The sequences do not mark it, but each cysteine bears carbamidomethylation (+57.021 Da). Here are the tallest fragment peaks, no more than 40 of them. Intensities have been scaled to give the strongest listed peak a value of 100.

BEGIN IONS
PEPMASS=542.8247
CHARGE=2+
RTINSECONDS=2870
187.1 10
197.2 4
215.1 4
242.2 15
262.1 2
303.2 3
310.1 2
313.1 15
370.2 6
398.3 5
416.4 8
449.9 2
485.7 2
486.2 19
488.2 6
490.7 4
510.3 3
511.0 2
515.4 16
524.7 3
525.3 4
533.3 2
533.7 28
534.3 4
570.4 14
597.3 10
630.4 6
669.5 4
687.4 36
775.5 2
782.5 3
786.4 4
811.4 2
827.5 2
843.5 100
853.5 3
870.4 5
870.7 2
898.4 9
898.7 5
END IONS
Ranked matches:
- IKGVGDVIAGR: 99%
Mods: none
Chemical formula: C47H85N15O14
Monoisotopic mass: 1083.6400 Da
Intensity explained: 70%
Protein match: Tr-type G domain-containing protein (AB1Y20_019518, A0AB34JRC3)
Position in protein: 271-281
Taxon: Prymnesium parvum
Precursor neutral mass: 1083.635 Da
Residues whose order the peaks leave open: G10-R11
Peak labels:
303.2: y3+
416.4: y4+
515.4: y5+
630.4: y6+
687.4: y7+
786.4: y8+
843.5: y9+
486.2: y10++
242.2: b2+
570.4: b6+
782.5: b8+
853.5: b9+
215.1: y2-NH3+
370.2: a4+
533.7: prec-H2O++

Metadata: The sample under study is from Prymnesium parvum. Experimental condition: strain: 12B1; material: lyophilized cell pellet; extract: tryptic peptides (urea/SDS lysate). The digesting enzyme was trypsin. Precursors were fragmented using CID; instrument: Orbitrap Fusion. Fragment masses are of low resolution, good to about 0.5 m/z.